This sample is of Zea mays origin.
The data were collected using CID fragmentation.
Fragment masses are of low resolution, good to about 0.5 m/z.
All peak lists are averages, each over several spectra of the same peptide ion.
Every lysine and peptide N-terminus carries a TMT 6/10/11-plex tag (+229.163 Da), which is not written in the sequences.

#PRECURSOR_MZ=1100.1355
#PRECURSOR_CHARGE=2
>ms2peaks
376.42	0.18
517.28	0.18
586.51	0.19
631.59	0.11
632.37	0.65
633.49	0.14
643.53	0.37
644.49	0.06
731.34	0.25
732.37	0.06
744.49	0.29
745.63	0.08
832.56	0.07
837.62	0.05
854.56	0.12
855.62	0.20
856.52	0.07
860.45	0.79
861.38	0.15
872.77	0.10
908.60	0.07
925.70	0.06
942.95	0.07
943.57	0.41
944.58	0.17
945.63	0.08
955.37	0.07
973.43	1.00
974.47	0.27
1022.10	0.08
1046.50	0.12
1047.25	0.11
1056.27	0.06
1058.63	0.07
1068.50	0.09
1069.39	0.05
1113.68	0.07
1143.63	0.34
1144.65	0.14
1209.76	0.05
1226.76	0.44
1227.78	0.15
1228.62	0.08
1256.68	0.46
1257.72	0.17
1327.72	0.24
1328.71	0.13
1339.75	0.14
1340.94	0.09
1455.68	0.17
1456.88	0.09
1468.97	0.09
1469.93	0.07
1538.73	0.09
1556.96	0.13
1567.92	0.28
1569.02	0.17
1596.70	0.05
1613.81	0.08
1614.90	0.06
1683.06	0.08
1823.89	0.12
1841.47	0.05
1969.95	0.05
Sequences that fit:
- TGEDVEILGLAQTGPLK, probability 0.99
Mods: only the fixed ones; Molecular formula: C92[13C]8H169N21[15N]2O31; Bond coverage: 13 of 16
Annotated peaks:
376.42 → y1
517.28 → b3
586.51 → y3
632.37 → b4
633.49 → b4 13C
643.53 → y4
644.49 → y4 13C
731.34 → b5
732.37 → b5 13C
744.49 → y5
745.63 → y5 13C
832.56 → a6
854.56 → y6-H2O
860.45 → b6
861.38 → b6 13C
925.70 → y7-H2O
943.57 → y7
944.58 → y7 13C
955.37 → b7-H2O
973.43 → b7
974.47 → b7 13C
1058.63 → a8
1068.50 → b8-H2O
1069.39 → b8-H2O 13C
1113.68 → y9
1143.63 → b9
1144.65 → b9 13C
1209.76 → y10-NH3
1226.76 → y10
1227.78 → y10 13C
1256.68 → b10
1257.72 → b10 13C
1327.72 → b11
1328.71 → b11 13C
1339.75 → y11
1340.94 → y11 13C
1455.68 → b12
1456.88 → b12 13C
1468.97 → y12
1469.93 → y12 13C
1538.73 → b13-H2O
1556.96 → b13
1567.92 → y13
1569.02 → y13 13C
1596.70 → b14-NH3
1613.81 → b14
1614.90 → b14 13C
1683.06 → y14
1823.89 → b16